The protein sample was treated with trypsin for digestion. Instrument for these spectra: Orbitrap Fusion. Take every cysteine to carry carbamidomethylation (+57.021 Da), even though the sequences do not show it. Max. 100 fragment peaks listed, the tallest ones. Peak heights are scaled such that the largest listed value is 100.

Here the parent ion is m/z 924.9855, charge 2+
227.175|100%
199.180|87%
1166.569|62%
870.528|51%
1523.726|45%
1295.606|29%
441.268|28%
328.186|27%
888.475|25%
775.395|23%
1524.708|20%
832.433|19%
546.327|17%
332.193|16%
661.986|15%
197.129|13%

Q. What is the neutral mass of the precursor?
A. Taking the proton mass 1.00728 off the m/z and then multiplying by 2 gives 1847.956 Da.

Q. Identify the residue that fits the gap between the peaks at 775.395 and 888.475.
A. It works out to 113.080, which fits leucine or isoleucine (L/I) (residue mass 113.084).

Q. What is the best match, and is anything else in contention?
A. LLVDLEDYLNDTLANK 0.99

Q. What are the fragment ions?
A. y3 = 332.193, y5 = 546.327, y7 = 775.395, y8 = 888.475, y10 = 1166.569, y11 = 1295.606, y13 = 1523.726, b2 = 227.175, b4 = 441.268, a2 = 199.180, int LVD = 328.186